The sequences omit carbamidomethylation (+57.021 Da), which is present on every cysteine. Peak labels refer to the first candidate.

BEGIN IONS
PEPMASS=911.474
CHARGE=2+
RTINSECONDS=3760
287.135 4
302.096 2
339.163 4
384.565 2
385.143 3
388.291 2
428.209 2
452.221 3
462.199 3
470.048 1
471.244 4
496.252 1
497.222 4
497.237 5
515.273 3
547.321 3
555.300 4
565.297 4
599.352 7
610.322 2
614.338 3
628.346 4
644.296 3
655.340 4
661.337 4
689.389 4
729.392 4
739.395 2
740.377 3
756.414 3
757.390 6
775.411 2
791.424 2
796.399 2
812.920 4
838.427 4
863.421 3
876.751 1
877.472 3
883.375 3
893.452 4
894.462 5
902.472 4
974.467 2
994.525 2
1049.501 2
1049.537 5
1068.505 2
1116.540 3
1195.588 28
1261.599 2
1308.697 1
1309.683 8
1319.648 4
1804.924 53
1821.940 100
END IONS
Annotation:
- b3, 287.135
- y3, 388.291
- y9²⁺, 496.252
- b5-NH3, 497.237
- b6-NH3, 610.322
- y6, 689.389
- b7-H2O, 756.414
- b7-NH3, 757.390
- b16²⁺, 838.427
- y8, 877.472
- prec-H2O²⁺, 902.472
- y9-NH3, 974.467
- b11-NH3, 1116.540
- y11, 1195.588
- y12, 1308.697
- b13, 1319.648
- prec, 1821.940
First choice: QASNILFGNSTADDLKK
Est. probability: 99%
Modifications: none
Backbone bonds with an ion: 9 of 16
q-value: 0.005
Source protein: Tyrosine--tRNA ligase (tyrS, A5FMI1)
Species: Flavobacterium johnsoniae
Precursor neutral mass: 1820.933 Da
Residues whose order the peaks leave open: Q1-S3, N4-I5, F7-G8, S10-T11, A12-D13, L15-K16

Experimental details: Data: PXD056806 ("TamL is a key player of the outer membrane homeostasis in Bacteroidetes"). In terms of species, the sample is from Flavobacterium johnsoniae. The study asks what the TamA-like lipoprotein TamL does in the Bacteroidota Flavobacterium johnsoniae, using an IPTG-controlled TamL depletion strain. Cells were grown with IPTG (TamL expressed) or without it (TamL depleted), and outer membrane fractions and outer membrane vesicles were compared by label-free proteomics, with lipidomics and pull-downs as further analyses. Experimental condition: medium: CYE medium. Protein digestion was performed with trypsin. The peptides were measured on timsTOF Pro.